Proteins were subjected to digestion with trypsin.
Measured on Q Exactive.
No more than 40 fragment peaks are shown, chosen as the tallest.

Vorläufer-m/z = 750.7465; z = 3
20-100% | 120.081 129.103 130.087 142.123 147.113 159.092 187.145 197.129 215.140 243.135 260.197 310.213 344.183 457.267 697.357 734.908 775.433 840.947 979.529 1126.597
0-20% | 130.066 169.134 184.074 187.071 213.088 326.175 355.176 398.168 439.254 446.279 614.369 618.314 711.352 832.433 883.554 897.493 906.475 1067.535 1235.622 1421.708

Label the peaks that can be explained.
147.113 y1 +K, 260.197 y2 +I, 446.279 y3 +W, 614.369 y5 +PA, 883.554 y7 +RL, 734.908 y12(2+), 840.947 y14(2+) +PD, 897.493 y15(2+) +L, 215.140 b2 +IT, 457.267 b4 +LE, 129.103 y1-H2O, 130.087 y1-NH3, 832.433 y14-NH3(2+), 197.129 b2-H2O, 310.213 b3-H2O, 439.254 b4-H2O, 1235.622 b11-NH3, 187.145 a2, 213.088 int PD, 243.135 int LE, 326.175 int LPD, 344.183 int TLE, 355.176 int PAW, 398.168 int PDGQ, 159.092 W immonium

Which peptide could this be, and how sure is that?
ITLELPDGQWVDRLPAWIK
Chance of being right: 0.99